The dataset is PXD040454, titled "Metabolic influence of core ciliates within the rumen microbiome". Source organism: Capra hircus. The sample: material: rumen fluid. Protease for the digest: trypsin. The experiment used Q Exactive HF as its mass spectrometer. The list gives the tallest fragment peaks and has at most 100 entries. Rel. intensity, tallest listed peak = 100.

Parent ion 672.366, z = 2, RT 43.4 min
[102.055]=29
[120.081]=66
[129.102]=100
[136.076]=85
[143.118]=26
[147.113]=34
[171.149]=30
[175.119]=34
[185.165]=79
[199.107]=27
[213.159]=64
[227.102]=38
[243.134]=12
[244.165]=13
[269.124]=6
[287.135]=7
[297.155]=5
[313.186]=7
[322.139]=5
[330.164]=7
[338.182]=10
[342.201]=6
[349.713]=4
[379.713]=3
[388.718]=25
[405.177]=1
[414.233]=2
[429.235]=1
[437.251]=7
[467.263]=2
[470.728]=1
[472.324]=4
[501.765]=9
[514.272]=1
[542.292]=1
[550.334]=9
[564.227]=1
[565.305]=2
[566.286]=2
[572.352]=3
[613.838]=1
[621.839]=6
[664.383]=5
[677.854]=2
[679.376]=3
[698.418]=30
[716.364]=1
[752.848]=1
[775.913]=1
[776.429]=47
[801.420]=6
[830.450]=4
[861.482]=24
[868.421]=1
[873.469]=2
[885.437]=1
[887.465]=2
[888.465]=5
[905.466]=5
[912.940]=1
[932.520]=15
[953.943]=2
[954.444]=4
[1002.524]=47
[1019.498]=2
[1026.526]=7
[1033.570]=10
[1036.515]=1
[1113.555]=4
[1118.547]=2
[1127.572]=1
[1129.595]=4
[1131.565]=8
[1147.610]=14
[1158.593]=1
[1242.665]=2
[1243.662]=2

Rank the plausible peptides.
VLEPEPELVYR
Confidence in the match: high

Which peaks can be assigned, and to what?
Imm-E 102.06; Imm-Y 136.08; y(1) 175.12; a(2) 185.17; internal EP-CO 199.11; b(2) 213.16; internal EP 227.10; internal LE 243.13; y(2) 338.18; b(3) 342.20; y(6)-H2O^2 379.71; y(6)^2 388.72; y(3) 437.25; y(8)^2 501.77; y(4) 550.33; y(9)^2 566.29; y(5) 679.38; y(6) 776.43; y(7)-H2O 887.47; y(7) 905.47; y(8) 1002.52; y(9)-H2O 1113.56; y(9) 1131.57

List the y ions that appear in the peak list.
y1, y2, y3, y4, y5, y6, y7, y8 and y9.